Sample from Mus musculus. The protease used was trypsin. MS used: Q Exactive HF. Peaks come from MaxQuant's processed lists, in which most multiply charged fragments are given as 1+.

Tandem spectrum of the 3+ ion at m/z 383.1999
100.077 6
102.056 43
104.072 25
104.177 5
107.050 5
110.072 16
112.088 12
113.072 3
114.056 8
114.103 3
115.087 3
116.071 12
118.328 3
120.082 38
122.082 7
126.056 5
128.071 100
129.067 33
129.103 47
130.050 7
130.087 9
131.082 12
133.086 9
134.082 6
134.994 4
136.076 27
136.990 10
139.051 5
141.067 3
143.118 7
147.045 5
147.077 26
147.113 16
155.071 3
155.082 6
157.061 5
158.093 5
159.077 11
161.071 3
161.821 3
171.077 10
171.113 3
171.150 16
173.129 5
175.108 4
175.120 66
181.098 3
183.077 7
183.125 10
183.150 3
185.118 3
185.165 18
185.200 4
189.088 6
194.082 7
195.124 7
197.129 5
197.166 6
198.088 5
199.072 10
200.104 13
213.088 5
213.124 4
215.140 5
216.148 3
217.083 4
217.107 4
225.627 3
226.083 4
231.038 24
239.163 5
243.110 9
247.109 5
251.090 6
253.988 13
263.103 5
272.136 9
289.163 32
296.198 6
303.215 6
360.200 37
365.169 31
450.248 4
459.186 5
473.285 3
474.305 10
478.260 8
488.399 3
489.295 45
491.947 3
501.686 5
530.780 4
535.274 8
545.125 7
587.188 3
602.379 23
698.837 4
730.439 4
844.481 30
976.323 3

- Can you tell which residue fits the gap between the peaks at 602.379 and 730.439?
  That is a gap of 128.060, so it matches glutamine (Q) (residue mass 128.059).

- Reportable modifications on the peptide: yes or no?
  No, nothing to report.

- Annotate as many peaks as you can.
  m/z 175.12: y1
m/z 489.30: y3
m/z 102.06: immonium E
m/z 844.48: y6
m/z 147.08: a2
m/z 602.38: y4
m/z 112.09: immonium R-NH3
m/z 478.26: y7-H2O²⁺
m/z 303.22: y2
m/z 158.09: y1-NH3
m/z 157.06: b2-H2O
m/z 730.44: y5
m/z 530.78: y8²⁺

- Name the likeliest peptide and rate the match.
  - SSENQIWKR: 0.99

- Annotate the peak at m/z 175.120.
  m/z 175.120 is identified as y1, representing the last residue (R), charge 1+.